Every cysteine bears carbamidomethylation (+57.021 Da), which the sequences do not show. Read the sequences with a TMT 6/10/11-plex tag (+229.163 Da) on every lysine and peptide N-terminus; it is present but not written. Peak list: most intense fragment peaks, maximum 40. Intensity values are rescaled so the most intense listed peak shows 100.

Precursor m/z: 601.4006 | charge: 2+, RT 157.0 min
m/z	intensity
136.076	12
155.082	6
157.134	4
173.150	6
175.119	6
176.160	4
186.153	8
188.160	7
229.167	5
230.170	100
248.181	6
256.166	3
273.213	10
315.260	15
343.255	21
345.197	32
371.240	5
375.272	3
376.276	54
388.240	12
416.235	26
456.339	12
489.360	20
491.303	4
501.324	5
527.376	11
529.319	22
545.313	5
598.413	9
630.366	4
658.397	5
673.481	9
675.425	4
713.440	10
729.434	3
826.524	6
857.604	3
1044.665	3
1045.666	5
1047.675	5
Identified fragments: y1 +K = 376.276; y2 +D = 491.303; y4 +AI = 675.425; b1 +L = 343.255; b2 +L = 456.339; b3 +A = 527.376; b4 +A = 598.413; b6 +ID = 826.524; y4-NH3 = 658.397; y5-NH3 = 729.434; a1 = 315.260; int LAA = 256.166; intact tag = 230.170
Best candidate: LLAAIDK
Match confidence: good, 90%
Molecular formula: C50[13C]8H102N10[15N]2O14
Monoisotopic mass: 1200.7848 Da
Intensity explained: 50%
Order taken from the database: none

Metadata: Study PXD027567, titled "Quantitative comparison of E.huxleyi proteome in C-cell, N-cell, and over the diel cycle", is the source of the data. This sample is of Emiliania huxleyi origin. Quantitative TMT proteomics of whole-cell Emiliania huxleyi proteome over a 24 hour light/dark cycle, and comparing calcifying C-cells with non-calcifying N-cells. The design samples time points across the diel cycle. Digestion was done with trypsin. Tandem mass spectra were obtained on Q Exactive HF by means of HCD fragmentation.